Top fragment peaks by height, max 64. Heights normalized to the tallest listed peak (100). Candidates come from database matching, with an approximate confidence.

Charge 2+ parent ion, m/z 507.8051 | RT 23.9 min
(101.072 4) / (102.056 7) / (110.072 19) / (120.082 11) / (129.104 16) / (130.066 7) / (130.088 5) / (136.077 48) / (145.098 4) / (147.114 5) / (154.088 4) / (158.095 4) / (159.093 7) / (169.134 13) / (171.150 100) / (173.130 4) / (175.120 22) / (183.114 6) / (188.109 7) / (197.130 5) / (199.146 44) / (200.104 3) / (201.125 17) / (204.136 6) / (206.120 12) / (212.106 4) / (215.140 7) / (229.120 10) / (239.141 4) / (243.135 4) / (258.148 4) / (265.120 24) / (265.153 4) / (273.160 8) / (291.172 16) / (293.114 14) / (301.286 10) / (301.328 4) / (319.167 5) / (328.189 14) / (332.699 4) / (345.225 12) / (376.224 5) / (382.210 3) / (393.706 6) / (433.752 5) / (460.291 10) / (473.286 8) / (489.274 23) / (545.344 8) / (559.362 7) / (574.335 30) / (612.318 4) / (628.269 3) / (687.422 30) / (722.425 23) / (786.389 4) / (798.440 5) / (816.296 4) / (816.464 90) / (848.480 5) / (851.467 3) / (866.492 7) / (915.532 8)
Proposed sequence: VVELTQGLR
Confidence: 99%
PTMs: none
Formula: C44H79N13O14
Intensity explained: 51%
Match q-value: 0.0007
From protein: C-type lectin domain family 11 member A (CLEC11A, Q9Y240)
Observed mass: 1013.596 Da
Stretches of unproven order: G7-L8
Fragment annotation:
- immonium Q, 101.072
- immonium E, 102.056
- y1-NH3, 158.095
- a2, 171.150
- y1, 175.120
- LT-H2O internal, 197.130
- b2, 199.146
- VE-CO internal, 201.125
- LT internal, 215.140
- VE internal, 229.120
- EL internal, 243.135
- b3, 328.189
- y3, 345.225
- y4, 473.286
- y5, 574.335
- y6, 687.422
- y7, 816.464
- y8, 915.532

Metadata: Source organism: Homo sapiens. The sample: material: explant culture medium; clinical group: normal (Collins grade 0-1); treatment: mechanical injury + TNF-alpha/IL-6/sIL-6R; dose: 60% strain impact; 25 ng/mL TNF-alpha + 50 ng/mL IL-6 + 250 ng/mL sIL-6R; time: pooled medium days 3-21; medium: low-glucose phenol red-free DMEM. The enzyme used for digestion was trypsin. Spectra were recorded on Q Exactive HF-X using HCD fragmentation.